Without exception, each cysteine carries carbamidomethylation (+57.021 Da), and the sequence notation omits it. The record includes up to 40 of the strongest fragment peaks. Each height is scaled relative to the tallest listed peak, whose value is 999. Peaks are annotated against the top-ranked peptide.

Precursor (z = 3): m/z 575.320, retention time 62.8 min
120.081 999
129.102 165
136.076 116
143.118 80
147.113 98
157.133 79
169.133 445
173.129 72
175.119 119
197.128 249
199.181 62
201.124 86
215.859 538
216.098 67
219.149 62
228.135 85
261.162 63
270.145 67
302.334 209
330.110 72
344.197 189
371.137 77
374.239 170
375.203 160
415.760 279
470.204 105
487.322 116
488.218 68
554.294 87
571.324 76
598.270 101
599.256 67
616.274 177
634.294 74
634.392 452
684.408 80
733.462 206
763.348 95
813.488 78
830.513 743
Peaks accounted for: {"147.113": "y1 +K", "374.239": "y3 +NL", "487.322": "y4 +L", "634.392": "y5 +F", "733.462": "y6 +V", "830.513": "y7 +P", "415.760": "y7++", "216.098": "b2 +QS", "634.294": "b6", "129.102": "y1-H2O", "813.488": "y7-NH3", "330.110": "b3-NH3", "616.274": "b6-H2O", "763.348": "b7-H2O", "169.133": "internal-PV-CO", "173.129": "internal-TV-CO", "197.128": "internal-PV", "201.124": "internal-TV", "228.135": "internal-LN", "261.162": "internal-FL", "344.197": "internal-PVF", "375.203": "internal-FLN", "571.324": "internal-PVFLN", "684.408": "internal-PVFLNL", "120.081": "Imm-F"}
Potential peptides:
1. QSMSTVFLPVFLNLK | confident
PTMs: none | Formula: C81H130N18O21S | Share of listed intensity explained: 74% | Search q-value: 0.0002

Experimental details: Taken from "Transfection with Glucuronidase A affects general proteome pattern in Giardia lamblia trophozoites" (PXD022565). The sample analysed here came from Giardia duodenalis assemblage B. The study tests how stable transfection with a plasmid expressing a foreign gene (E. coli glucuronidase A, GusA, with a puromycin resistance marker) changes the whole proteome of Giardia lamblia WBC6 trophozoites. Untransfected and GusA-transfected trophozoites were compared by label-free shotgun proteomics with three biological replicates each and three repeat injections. Recorded for this sample: strain: WBC6; material: trophozoites; genotype: wild type (untransfected); medium: modified TYI-S-33. Enzyme: trypsin. Instrument: Q Exactive HF; fragmentation: HCD.